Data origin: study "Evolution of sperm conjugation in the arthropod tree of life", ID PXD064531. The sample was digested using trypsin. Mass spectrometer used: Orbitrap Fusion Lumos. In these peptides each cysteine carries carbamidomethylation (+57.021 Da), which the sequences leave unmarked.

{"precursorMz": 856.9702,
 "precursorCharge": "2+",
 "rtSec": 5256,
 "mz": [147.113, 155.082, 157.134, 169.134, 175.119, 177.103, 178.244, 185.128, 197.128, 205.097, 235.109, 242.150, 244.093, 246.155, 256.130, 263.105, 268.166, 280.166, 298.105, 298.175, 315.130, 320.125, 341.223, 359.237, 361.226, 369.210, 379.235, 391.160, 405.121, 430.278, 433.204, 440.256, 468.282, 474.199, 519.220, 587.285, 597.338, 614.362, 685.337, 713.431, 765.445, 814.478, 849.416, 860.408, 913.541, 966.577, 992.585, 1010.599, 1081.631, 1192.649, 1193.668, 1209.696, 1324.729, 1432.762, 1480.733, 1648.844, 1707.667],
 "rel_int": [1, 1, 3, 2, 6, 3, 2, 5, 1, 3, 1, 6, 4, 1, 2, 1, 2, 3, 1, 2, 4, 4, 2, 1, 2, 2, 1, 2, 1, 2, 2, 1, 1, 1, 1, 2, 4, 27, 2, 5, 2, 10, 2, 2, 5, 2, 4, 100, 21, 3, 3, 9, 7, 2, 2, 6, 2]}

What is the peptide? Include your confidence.
ALGFDQAPVTVPSAIAR, 0.99

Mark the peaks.
  175.12 y1
  246.16 y2
  359.24 y3
  430.28 y4
  614.36 y6
  713.43 y7
  814.48 y8
  913.54 y9
  1010.60 y10
  1081.63 y11
  1209.70 y12
  1324.73 y13
  185.13 b2
  242.15 b3
  597.34 y6-NH3
  992.59 y10-H2O
  157.13 a2
  169.13 internal-PV-CO
  177.10 internal-GF-CO
  197.13 internal-PV
  205.10 internal-GF
  235.11 internal-FD-CO
  244.09 internal-DQ
  256.13 internal-PSA
  263.11 internal-FD
  268.17 internal-APV
  280.17 internal-PVT-H2O
  298.18 internal-PVT
  315.13 internal-DQA
  320.13 internal-GFD
  369.21 internal-APVT
  391.16 internal-FDQ
  433.20 internal-LGFD

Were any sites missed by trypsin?
Zero.